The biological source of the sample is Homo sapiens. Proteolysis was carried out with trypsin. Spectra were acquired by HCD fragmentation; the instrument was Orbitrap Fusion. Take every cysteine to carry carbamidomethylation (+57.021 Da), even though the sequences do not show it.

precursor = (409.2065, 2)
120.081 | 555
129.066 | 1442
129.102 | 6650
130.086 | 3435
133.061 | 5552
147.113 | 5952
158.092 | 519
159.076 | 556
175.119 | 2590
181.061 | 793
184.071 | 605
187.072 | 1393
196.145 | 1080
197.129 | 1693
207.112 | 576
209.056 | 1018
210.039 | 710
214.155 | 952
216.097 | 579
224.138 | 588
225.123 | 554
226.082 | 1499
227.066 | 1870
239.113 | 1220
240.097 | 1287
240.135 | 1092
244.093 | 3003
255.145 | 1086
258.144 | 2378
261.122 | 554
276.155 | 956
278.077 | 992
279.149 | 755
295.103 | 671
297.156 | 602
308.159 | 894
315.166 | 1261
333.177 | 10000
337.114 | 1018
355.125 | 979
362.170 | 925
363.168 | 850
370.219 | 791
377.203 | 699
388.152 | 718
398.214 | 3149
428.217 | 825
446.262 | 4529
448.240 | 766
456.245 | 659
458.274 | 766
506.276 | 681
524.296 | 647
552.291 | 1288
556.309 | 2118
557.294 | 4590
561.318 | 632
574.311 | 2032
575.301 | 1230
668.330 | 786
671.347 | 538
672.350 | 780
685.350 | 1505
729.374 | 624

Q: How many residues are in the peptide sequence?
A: Peptide length = 7 residues.

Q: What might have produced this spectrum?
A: DQQIGEK
Confidence: 0.99

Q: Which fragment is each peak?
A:
129.102,y1-18
130.086,y1-17
147.113,y1
159.076,int. GE-28
187.072,int. GE
216.097,a2
226.082,b2-18
227.066,b2-17
244.093,b2
258.144,y2-18
276.155,y2
279.149,y5-17(2+)
315.166,y3-18
333.177,y3
355.125,b3-17
428.217,int. QIGE
446.262,y4
556.309,y5-18
557.294,y5-17
685.350,y6-17